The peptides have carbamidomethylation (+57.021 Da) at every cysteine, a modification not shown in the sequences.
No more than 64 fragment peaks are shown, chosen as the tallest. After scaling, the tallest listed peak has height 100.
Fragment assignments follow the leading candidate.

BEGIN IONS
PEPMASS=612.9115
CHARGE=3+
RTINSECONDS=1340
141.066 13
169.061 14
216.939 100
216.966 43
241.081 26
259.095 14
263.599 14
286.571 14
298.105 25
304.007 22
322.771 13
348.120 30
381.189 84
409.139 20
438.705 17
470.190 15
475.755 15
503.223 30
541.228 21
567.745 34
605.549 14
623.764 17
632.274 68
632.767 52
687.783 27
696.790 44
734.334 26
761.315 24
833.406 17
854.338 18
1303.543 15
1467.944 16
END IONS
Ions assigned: 381.19 = y6++ | 438.71 = y7++ +D | 503.22 = y8++ +E | 567.75 = y9++ +E | 632.27 = y10++ +E | 696.79 = y11++ +E | 761.32 = y12++ +E | 854.34 = y14++ +GE | 623.76 = y10-NH3++ | 687.78 = y11-H2O++ | 169.06 = b2-H2O | 298.11 = b3-H2O | 241.08 = internal EE-H2O | 259.10 = internal EE
Candidates, best first:
  EGEEEEEEDPDRSMR | 0.99
Elemental formula: C70H109N21O35S; Calculated monoisotopic mass: 1835.7116 Da; Share of listed intensity explained: 49%; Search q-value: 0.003; Protein: Chromogranin-A (CHGA, P05059); Organism: Bos taurus; Neutral mass: 1835.713 Da; Specificity: one end was not made by the enzyme; Stretches of unproven order: G2-E3, P10-R15

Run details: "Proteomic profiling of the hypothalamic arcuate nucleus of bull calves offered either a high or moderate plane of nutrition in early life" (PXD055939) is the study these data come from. In terms of species, the sample is from Bos taurus. Recorded for this sample: material: hypothalamic arcuate nucleus. The digest was prepared with trypsin. Measured on Q Exactive HF (HCD).